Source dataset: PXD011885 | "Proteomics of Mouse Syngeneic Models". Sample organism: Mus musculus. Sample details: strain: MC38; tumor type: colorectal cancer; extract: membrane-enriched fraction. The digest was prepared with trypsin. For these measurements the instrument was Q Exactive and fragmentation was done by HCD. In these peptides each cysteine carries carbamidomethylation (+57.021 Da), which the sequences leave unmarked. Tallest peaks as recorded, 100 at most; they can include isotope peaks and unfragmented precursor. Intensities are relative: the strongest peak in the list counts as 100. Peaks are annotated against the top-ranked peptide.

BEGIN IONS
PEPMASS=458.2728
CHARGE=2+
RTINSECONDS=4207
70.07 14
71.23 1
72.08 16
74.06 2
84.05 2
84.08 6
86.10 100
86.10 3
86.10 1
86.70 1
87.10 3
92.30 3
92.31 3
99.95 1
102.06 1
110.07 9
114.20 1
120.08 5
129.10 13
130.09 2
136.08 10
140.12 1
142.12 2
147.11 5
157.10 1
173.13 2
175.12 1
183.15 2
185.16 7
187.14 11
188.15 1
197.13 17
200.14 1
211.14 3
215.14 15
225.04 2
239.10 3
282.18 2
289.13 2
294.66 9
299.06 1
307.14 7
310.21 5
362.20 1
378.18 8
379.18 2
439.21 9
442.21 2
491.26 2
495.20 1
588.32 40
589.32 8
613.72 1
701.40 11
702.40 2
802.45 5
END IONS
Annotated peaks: 147.11: y1+, 307.14: y2+, 378.18: y3+, 491.26: y4+, 588.32: y5+, 294.66: y5++, 701.40: y6+, 802.45: y7+, 215.14: b2+, 129.10: y1-H2O+, 130.09: y1-NH3+, 289.13: y2-H2O+, 197.13: b2-H2O+, 310.21: b3-H2O+, 187.14: a2+, 183.15: internal IP-CO, 211.14: internal IP, 282.18: internal PLA, 442.21: internal PLAC, 70.07: imm P, 74.06: imm T, 84.08: imm K-NH3, 86.10: imm L/I, 188.15: a2+ 13C, 379.18: y3+ 13C, 589.32: y5+ 13C, 702.40: y6+ 13C
Ranking: {"ITIPLACK": "99%"}
Modifications: only the fixed ones; Formula: C41H74N10O11S; Monoisotopic mass: 914.5259 Da; Explained intensity: 76%; Cleavages seen: 7 of 7; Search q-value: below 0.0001; Order not fixed by the main ion series: none